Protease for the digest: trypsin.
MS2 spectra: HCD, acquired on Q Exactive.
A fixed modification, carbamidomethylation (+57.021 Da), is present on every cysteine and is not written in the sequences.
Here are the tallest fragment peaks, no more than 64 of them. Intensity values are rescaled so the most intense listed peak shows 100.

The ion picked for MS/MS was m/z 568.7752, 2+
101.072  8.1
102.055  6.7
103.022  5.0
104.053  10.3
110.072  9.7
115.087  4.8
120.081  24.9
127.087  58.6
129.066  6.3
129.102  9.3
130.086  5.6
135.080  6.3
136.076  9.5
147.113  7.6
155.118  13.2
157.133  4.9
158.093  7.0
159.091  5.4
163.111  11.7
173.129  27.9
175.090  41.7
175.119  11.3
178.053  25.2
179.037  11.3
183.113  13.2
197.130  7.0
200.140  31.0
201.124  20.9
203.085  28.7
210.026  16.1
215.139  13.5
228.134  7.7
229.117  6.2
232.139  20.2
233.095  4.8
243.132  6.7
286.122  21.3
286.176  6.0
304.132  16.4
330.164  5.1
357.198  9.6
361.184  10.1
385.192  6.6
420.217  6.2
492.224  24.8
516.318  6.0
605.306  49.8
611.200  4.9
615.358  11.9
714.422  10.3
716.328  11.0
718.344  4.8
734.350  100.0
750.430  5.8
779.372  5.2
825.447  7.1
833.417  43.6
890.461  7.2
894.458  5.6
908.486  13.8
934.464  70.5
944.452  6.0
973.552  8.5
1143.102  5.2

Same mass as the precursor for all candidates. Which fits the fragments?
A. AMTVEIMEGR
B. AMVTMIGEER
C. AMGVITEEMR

Best fit: A
b and y ion matches: 10 for A, 4 for B and 3 for C.

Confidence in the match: very high
Interpreted peaks: immonium E 102.055, immonium M 104.053, y1-NH3 158.093, int(TV-CO) 173.129, a2 175.090, y1 175.119, int(TV-H2O) 183.113, int(TV) 201.124, b2 203.085, int(EI-CO) 215.139, int(VE) 229.117, y2 232.139, int(MT) 233.095, int(EI) 243.132, b3-H2O 286.122, b3 304.132, int(TVE) 330.164, y3 361.184, b4-H2O 385.192, y4 492.224, y5 605.306, y6 734.350, y7 833.417, y8 934.464